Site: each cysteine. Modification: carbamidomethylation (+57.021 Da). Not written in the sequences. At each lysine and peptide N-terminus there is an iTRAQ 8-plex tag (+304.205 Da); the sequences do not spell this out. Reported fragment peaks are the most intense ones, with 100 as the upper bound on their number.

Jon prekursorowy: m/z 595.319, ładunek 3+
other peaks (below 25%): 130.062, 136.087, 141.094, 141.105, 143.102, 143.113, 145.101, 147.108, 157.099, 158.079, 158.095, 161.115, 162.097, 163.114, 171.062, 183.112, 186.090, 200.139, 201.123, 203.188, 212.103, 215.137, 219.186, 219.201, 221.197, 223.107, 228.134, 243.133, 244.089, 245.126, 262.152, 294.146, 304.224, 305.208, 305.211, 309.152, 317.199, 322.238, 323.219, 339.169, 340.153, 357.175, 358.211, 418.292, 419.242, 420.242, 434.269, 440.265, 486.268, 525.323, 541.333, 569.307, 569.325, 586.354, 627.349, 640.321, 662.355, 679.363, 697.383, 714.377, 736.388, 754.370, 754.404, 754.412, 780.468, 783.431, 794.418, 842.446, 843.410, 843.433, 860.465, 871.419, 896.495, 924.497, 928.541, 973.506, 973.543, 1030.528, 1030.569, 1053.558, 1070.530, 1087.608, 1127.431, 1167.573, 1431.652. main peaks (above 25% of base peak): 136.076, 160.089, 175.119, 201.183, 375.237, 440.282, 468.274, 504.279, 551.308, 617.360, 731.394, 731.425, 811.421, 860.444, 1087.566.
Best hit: YTQGGLENLELSR (99%)
Molecular formula: C70[13C]7H126N21[15N]O26
Cleavages seen: 12 of 12
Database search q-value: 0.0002
Species: Mus musculus
Peak identities:
Y immonium: 136.08
y1-NH3: 158.10
y1: 175.12
LS-H2O internal: 183.11
NL-CO internal: 200.14
LS internal: 201.12
NL internal: 228.13
LE internal: 243.13
y2-NH3: 245.13
y2: 262.15
tag ion: 305.21
LEN-H2O internal: 339.17
LEN internal: 357.18
y3-NH3: 358.21
y3: 375.24
a1: 440.28
b1: 468.27
y4-H2O: 486.27
y4: 504.28
a2: 541.33
b2-H2O: 551.31
b2: 569.33
y5: 617.36
b3-H2O: 679.36
b3: 697.38
y6-NH3: 714.38
y6: 731.39
b4-H2O: 736.39
b4: 754.40
a5: 783.43
b5: 811.42
y7-H2O: 842.45
y7-NH3: 843.41
y7: 860.44
b6: 924.50
y8: 973.54
y9: 1030.57
b7: 1053.56
y10-NH3: 1070.53
y10: 1087.57
b8: 1167.57

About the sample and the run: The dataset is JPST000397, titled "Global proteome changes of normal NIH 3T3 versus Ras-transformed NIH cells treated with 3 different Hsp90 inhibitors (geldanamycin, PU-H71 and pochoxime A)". The sample comes from Mus musculus. Cell pellets after 24 h inhibitor or DMSO treatment; tryptic digestion, iTRAQ 8-plex labelling, peptide fractionation, LC-MS/MS on TripleTOF 5600, quantification with ProteinPilot. Conditions of this sample: material: cultured fibroblast cells; time: 24 h treatment; medium: DMEM with 10% fetal bovine serum; mixed in run: normal NIH-3T3 and Ras-transformed NIH-3T3 cells treated with vehicle (DMSO), geldanamycin, PU-H71 or pochoxime A. Peptides were produced with trypsin as the protease. Mass spectrometer: TripleTOF 5600.